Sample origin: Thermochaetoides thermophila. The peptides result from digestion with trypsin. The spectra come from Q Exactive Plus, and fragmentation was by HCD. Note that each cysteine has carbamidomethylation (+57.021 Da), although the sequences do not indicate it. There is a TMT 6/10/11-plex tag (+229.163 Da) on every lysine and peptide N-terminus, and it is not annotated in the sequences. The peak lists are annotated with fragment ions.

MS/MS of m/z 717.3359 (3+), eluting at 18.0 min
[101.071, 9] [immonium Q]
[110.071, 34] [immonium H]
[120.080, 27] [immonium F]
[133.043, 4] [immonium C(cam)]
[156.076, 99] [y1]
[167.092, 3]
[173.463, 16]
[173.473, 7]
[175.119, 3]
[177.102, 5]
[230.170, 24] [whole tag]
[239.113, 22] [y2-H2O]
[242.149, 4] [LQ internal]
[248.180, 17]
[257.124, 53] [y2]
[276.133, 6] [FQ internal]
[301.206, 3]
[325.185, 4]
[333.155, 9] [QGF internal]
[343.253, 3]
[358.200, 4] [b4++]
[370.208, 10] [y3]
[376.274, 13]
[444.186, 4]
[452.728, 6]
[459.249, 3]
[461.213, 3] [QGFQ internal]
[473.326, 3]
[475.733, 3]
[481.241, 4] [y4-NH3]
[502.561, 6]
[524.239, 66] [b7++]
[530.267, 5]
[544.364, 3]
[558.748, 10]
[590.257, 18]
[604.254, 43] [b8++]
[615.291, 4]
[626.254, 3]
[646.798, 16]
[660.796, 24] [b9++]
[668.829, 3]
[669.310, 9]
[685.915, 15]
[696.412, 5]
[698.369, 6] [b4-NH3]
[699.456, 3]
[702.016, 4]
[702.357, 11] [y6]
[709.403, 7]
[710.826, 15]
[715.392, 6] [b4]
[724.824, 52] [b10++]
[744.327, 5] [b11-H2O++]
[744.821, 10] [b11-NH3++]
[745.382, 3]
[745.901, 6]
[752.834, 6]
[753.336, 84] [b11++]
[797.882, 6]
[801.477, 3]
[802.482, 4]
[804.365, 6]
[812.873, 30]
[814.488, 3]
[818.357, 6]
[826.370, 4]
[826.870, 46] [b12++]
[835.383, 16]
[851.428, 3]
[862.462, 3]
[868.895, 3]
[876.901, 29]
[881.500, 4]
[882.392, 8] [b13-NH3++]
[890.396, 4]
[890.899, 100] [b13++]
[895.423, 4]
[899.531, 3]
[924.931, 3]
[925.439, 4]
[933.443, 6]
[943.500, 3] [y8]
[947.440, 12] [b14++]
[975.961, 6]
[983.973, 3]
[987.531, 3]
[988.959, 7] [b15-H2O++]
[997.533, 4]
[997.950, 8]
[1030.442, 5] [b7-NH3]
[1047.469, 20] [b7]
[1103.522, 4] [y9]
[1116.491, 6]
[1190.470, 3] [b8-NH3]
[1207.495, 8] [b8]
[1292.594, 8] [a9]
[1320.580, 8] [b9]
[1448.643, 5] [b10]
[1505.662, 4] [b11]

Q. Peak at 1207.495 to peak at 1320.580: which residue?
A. The separation is 113.085, consistent with leucine or isoleucine (L/I) at residue mass 113.084.

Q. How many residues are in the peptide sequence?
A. 16 amino acid residues.

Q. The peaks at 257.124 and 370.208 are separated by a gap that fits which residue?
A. Observed difference: 113.084. Matching residue: leucine or isoleucine (L/I). Residue mass: 113.084.

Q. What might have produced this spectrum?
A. REAEGCDCLQGFQITH
Estimated probability: 0.99

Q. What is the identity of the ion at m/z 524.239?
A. Ion: b7++. m/z: 524.239. Corresponds to the first 7 residues (REAEGCD), charge 2+.